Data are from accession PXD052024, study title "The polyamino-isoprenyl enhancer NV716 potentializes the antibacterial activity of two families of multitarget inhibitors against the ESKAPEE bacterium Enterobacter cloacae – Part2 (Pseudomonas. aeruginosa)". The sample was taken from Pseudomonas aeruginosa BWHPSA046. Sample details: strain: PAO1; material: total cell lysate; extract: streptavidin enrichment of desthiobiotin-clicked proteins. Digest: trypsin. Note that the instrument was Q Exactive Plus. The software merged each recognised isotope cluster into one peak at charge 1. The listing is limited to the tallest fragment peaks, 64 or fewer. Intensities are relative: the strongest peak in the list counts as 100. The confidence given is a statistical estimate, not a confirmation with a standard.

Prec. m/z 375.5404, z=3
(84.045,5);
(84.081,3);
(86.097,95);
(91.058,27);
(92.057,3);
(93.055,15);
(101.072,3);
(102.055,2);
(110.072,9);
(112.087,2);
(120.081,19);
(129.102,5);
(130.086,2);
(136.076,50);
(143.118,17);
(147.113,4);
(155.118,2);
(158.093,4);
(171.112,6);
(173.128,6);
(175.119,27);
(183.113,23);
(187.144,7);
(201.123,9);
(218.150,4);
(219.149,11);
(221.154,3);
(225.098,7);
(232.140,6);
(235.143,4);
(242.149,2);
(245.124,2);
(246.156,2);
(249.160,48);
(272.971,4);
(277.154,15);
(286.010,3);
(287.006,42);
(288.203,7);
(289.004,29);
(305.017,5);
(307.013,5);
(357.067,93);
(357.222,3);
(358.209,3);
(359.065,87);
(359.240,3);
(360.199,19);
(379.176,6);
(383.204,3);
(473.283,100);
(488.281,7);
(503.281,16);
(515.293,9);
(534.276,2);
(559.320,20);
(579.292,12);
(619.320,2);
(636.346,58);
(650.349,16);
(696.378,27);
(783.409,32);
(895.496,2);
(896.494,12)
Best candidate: EVLSHAELAR
Match confidence: secure, 99%
Modified residues: none; Molecular formula: C48H81N15O16; Calculated mass: 1123.5986 Da; Measured neutral mass: 1123.599 Da
Peak labels:
  175.119 y1
  246.156 y2
  359.240 y3
  488.281 y4
  559.320 y5
  696.378 y6
  783.409 y7
  896.494 y8
  158.093 y1-NH3
  383.204 y7-H2O++
  619.320 b6-H2O
  102.055 a1
  201.123 a2
  84.045 immonium E-H2O
  86.097 immonium L/I
  110.072 immonium H
  112.087 immonium R-NH3